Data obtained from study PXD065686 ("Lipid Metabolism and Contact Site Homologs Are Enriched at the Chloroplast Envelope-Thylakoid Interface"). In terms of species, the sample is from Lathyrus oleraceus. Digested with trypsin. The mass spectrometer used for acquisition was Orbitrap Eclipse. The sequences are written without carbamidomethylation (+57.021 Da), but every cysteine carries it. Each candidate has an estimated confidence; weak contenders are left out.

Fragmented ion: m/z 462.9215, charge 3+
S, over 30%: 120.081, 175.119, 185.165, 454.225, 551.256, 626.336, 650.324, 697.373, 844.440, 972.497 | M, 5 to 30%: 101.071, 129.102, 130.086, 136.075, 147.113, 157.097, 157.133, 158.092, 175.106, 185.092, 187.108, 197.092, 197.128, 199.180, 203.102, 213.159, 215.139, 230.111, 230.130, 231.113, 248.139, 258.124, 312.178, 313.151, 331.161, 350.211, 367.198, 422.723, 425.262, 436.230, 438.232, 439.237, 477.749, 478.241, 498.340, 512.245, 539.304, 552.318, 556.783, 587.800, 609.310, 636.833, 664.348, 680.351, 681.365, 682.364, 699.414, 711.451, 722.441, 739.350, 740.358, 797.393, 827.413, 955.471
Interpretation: VITTQFASNLHR, near certain
Modified residues: none; Elemental formula: C61H99N19O18; Precursor error: +0.8 ppm; Protein: Myb-like domain-containing protein (KIW84_054049, A0A9D5AGZ2); Precursor neutral mass: 1385.743 Da
Fragment annotation: {"y1+ +R": 175.12, "y2+ +H": 312.18, "y3+ +L": 425.26, "y4+ +N": 539.30, "y5+ +S": 626.34, "y6+ +A": 697.37, "y7+ +F": 844.44, "y7++": 422.72, "y8+ +Q": 972.50, "y10++ +TT": 587.80, "b2+ +VI": 213.16, "y1-NH3+": 158.09, "y5-NH3+": 609.31, "y6-NH3+": 680.35, "y7-NH3+": 827.41, "y8-NH3+": 955.47, "y8-H2O++": 477.75, "y8-NH3++": 478.24, "a2+": 185.17, "internal TT-CO": 175.11, "internal TT-H2O": 185.09, "internal IT-H2O": 197.13, "internal TT": 203.10, "internal IT": 215.14, "internal TQ": 230.11, "internal TTQ-H2O": 313.15, "internal TTQ": 331.16, "imm. Q": 101.07, "imm. F": 120.08}
Likely also present: QFVDNFR (2+), giving y3+ 436.23, y4+ 551.26, y5+ 650.32, y6+ 797.39